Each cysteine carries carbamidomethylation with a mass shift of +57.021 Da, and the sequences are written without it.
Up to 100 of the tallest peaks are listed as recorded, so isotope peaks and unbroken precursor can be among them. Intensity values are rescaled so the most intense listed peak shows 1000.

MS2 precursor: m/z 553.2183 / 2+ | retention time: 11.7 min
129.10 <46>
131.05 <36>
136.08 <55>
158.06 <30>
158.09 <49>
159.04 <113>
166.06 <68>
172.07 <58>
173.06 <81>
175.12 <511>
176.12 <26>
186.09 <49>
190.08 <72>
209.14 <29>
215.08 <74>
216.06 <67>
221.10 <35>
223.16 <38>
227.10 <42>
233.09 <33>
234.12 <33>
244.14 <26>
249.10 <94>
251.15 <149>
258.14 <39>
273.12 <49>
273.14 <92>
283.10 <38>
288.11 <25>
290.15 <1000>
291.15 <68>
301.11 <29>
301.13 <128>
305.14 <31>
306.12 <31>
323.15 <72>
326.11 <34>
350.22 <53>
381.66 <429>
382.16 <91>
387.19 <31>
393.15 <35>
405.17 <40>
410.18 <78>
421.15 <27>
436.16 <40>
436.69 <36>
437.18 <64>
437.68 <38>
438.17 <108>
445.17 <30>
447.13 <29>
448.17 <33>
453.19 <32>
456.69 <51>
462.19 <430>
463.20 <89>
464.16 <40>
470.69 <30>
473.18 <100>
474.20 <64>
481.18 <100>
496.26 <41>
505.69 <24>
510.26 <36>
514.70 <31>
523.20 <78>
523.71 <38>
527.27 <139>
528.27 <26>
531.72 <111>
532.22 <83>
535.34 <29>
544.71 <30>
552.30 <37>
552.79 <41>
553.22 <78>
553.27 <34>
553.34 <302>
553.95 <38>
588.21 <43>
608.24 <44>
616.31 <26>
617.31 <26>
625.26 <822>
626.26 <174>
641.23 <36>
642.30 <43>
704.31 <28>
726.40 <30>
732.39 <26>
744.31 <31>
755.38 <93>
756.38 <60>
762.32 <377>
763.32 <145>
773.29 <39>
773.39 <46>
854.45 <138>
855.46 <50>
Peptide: [+43.0058]-DGQHYGDDR (confident)
Mods: carbamylation on the N-terminus
Molecular formula: C43H60N16O19
Precursor error: -0.0 ppm
Share of listed intensity explained: 62%
Residues whose order the peaks leave open: none
Fragment matches: 175.12: y_1; 290.15: y_2; 405.17: y_3; 462.19: y_4; 625.26: y_5; 762.32: y_6; 381.66: y_6++; 474.20: y_8++; 159.04: b_1; 216.06: b_2; 481.18: b_4; 158.09: y_1-NH3; 273.12: y_2-NH3; 445.17: y_4-NH3; 608.24: y_5-NH3; 744.31: y_6-H2O; 436.69: y_7-H2O++; 437.18: y_7-NH3++; 326.11: b_3-H2O; 464.16: b_4-NH3; 131.05: a_1; 453.19: a_4; 544.71: p-NH3++; 173.06: internal-GD; 186.09: internal-GQ; 273.14: internal-HY-CO; 301.13: internal-HY; 323.15: internal-GQH; 473.18: internal-HYGD; 136.08: Y immonium; 176.12: y_1 isotope; 291.15: y_2 isotope; 382.16: y_6++ isotope; 437.68: y_7-NH3++ isotope; 463.20: y_4 isotope; 626.26: y_5 isotope; 763.32: y_6 isotope

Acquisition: Biological source: Homo sapiens. Sample conditions: clinical group: histologically normal; time: adult; material: monocytes; extract: basic reversed-phase peptide fractionation; method: basic reversed-phase fractionation, LTQ Orbitrap Elite; fraction: 19. Protease for the digest: trypsin. Peptides were fragmented with HCD.